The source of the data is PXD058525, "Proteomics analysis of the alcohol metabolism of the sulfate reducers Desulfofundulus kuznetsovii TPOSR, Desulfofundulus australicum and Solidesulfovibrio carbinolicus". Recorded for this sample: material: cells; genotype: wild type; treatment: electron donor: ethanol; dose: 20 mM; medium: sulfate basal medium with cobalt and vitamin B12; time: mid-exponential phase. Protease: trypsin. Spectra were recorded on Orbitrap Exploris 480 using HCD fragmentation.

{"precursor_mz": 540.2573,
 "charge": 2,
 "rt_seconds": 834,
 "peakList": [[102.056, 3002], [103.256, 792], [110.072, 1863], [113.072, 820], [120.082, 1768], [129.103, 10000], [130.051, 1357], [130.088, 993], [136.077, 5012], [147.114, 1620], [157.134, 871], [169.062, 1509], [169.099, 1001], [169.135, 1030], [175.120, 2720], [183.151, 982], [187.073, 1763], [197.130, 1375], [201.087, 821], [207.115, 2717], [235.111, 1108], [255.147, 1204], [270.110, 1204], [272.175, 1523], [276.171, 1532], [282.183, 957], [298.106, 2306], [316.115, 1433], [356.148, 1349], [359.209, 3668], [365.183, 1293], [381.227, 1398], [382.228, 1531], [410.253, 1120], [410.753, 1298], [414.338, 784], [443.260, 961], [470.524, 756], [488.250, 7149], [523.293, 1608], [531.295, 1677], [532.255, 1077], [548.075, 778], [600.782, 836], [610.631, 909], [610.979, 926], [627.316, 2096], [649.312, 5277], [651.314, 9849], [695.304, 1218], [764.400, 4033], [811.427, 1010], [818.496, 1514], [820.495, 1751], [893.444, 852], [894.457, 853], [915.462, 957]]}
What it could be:
* EGELYESPR: confident
Molecular formula: C46H70N12O18 | Theoretical neutral mass: 1078.4931 Da | Bonds covered: 7 of 8 | Source protein: Adenylyltransferase (C3Y92_19855, A0A4P6HT71) | Protein positions: 175-183 | Precursor neutral mass: 1078.500 Da | Residues the ladder does not order: E1-G2
Identified fragments: 175.12 (y1), 272.18 (y2), 359.21 (y3), 488.25 (y4), 651.31 (y5), 764.40 (y6), 893.44 (y7), 187.07 (b2), 316.12 (b3), 255.15 (y2-NH3), 169.06 (b2-H2O), 298.11 (b3-H2O), 102.06 (a1), 136.08 (Imm-Y)